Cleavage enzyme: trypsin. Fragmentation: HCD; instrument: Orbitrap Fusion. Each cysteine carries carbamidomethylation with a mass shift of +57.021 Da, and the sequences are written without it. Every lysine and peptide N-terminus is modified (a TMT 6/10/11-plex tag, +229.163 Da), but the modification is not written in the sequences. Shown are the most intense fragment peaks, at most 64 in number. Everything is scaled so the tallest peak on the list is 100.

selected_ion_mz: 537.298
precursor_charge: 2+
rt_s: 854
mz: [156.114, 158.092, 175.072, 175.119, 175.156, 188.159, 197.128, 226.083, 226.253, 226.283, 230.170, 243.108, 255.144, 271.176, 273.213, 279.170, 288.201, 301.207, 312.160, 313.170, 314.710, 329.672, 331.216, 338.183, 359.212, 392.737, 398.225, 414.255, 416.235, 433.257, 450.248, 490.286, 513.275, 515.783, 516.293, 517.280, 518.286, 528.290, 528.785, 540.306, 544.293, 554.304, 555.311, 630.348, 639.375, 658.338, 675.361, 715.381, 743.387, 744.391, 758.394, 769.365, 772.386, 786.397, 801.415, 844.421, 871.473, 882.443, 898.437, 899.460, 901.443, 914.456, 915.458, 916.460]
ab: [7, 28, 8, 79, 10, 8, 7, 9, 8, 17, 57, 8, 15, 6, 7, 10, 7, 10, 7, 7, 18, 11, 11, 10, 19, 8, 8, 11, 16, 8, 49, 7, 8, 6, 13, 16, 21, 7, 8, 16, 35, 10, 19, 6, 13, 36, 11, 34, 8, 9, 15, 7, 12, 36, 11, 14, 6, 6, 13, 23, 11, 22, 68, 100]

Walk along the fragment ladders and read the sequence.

Neutral precursor mass: 1072.581 Da, from m/z 537.298 at charge 2+.

Start at 19.018 (water plus a proton) and follow the y series from the C-terminus:
y1 175.119: +156.101 = R
y2 288.201: +113.082 = L/I
y ion 715.381: +427.180 = an unassigned stretch
Beyond the last y ion, up to the whole peptide (MH+): 358.21 = E with the terminal +229.16

The b-ion series, read from the N-terminus, with a start of 1.007 (one proton):
b1 359.212: +358.205 = E with the terminal +229.16
b2 416.235: +57.023 = G
b3 544.293: +128.058 = Q
b4 658.338: +114.045 = N
b5 786.397: +128.059 = Q
From the final b ion to the whole peptide (MH+ minus water): 269.18 = a gap, perhaps L/I + R

The matching sequence is EGQNQLR, which has a calculated mass of 1072.583 Da. The masses do not tell L from I, so that choice is not read from the ladders.

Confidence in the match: probable
Fragment ions: 158.092 is y1-NH3, 175.119 is y1, 230.170 is whole tag, 271.176 is y2-NH3, 288.201 is y2, 331.216 is a1, 359.212 is b1, 398.225 is b2-H2O, 416.235 is b2, 513.275 is y4-NH3, 516.293 is a3, 528.290 is prec-H2O(2+), 528.785 is prec-NH3(2+), 544.293 is b3, 658.338 is b4, 715.381 is y6, 758.394 is a5, 769.365 is b5-NH3, 786.397 is b5, 882.443 is b6-NH3